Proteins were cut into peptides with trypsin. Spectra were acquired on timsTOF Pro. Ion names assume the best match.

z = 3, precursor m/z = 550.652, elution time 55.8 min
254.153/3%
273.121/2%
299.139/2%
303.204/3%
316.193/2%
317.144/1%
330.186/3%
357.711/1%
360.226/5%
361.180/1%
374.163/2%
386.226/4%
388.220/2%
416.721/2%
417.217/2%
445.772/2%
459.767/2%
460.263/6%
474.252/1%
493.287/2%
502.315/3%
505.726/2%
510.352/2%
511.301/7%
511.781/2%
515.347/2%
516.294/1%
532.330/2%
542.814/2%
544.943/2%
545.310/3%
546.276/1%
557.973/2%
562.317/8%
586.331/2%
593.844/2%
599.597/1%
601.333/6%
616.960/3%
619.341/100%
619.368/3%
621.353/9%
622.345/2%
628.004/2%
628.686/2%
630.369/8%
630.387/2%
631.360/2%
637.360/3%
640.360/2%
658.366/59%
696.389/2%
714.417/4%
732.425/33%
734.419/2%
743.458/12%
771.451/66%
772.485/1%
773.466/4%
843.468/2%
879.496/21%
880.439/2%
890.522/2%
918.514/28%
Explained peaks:
- 303.204: y3
- 360.226: y4
- 562.317: y6
- 619.341: y7
- 732.425: y8
- 879.496: y9
- 511.301: b5
- 658.366: b6
- 771.451: b7
- 386.226: b7(2+)
- 918.514: b8
- 459.767: b8(2+)
- 601.333: y7-H2O
- 714.417: y8-H2O
- 357.711: y8-H2O(2+)
- 493.287: b5-H2O
- 640.360: b6-H2O
- 586.331: b11-H2O(2+)
- 637.360: b12-NH3(2+)
- 630.369: a6
- 743.458: a7
- 890.522: a8
- 317.144: int(GTTG)
Top candidate: RPIGSFIFLGTTGVGK
Certainty: confident, 99%
PTMs: none | Calculated mass: 1648.9301 Da | Bonds covered: 8 of 15 | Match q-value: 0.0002